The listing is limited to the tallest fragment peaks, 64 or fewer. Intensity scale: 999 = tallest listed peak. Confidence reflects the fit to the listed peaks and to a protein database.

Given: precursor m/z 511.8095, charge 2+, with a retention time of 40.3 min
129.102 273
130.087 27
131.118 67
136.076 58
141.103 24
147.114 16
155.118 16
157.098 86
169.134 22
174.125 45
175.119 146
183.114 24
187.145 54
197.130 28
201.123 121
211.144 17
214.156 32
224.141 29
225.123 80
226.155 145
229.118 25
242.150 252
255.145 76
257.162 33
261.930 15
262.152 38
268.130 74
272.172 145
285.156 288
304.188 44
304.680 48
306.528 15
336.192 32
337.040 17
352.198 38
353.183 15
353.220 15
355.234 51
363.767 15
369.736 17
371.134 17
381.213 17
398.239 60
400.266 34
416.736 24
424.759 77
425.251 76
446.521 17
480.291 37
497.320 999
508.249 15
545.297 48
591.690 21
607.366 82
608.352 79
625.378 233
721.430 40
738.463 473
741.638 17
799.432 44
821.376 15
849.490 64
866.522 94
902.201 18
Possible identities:
  [Carbamyl]-LQLQPKPR, 99%
Molecular formula: C45H79N15O12 | Theoretical neutral mass: 1021.6033 Da | Precursor error: +1.2 ppm | Share of listed intensity explained: 74%
Peak labels: 129.102 -> a1, 157.098 -> b1, 175.119 -> y1, 214.156 -> int(QL-CO), 226.155 -> int(PK), 242.150 -> int(QL), 255.145 -> y2-NH3, 257.162 -> a2, 268.130 -> b2-NH3, 272.172 -> y2, 285.156 -> b2, 304.680 -> y5-NH3++, 369.736 -> y6++, 381.213 -> b3-NH3, 398.239 -> b3, 400.266 -> y3, 425.251 -> y7-NH3++, 480.291 -> y4-NH3, 497.320 -> y4, 608.352 -> y5-NH3, 625.378 -> y5, 721.430 -> y6-NH3, 738.463 -> y6, 849.490 -> y7-NH3, 866.522 -> y7

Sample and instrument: The sample was taken from Homo sapiens. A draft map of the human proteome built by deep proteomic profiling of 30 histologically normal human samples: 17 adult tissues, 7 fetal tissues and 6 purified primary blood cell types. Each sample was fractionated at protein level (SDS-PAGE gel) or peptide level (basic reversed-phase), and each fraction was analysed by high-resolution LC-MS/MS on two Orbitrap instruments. Sample details: clinical group: histologically normal; time: fetal; material: liver; extract: basic reversed-phase peptide fractionation; method: basic reversed-phase fractionation, LTQ Orbitrap Elite; fraction: 19. Enzyme: trypsin. Precursors were fragmented using HCD.